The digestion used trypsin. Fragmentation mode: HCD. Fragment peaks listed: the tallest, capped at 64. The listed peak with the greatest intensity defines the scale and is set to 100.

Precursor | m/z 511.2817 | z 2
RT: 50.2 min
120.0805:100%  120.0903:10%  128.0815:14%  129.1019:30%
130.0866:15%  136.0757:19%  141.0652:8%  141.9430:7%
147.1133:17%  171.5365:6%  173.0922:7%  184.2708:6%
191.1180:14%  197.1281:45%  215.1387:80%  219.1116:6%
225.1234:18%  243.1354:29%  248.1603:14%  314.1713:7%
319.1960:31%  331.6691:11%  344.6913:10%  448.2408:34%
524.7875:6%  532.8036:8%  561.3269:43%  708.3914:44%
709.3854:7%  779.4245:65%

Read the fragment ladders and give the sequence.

The precursor, m/z 511.2817 with charge state 2+, has neutral mass 1020.549 Da.

y ions read from the C-terminal end; the starting point is water plus a proton (19.018):
y1 147.1133: +128.0955 = K
y2 248.1603: +101.0470 = T
y3 319.1960: +71.0357 = A
y4 448.2408: +129.0448 = E
y5 561.3269: +113.0861 = L/I
y6 708.3914: +147.0645 = F
y7 779.4245: +71.0331 = A
Step from the last y ion to MH+: 242.13 = a gap that may be E + L/I, or K + N (this step gives no order)

The b series goes from the N-terminus, and its starting value is a proton (1.007):
b2 243.1354: +242.1281 = a gap that may be E + L/I, or K + N (this step gives no order)
b3 314.1713: +71.0359 = A

Reading, N- to C-terminus: {242.1281}AFLEATK (unresolved stretches are given as masses). L is written for L/I.

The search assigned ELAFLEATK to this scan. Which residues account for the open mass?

242.1281: EL, 242.127 by calculation
Calculated mass 1020.549 Da; observed 1020.549 Da.

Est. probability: 99%
Interpreted peaks:
  120.0805 immonium F
  129.1019 y1-H2O
  130.0866 y1-NH3
  147.1133 y1
  173.0922 internal AT
  191.1180 internal AF-CO
  215.1387 a2
  219.1116 internal AF
  225.1234 b2-H2O
  243.1354 b2
  248.1603 y2
  314.1713 b3
  319.1960 y3
  448.2408 y4
  561.3269 y5
  708.3914 y6
  779.4245 y7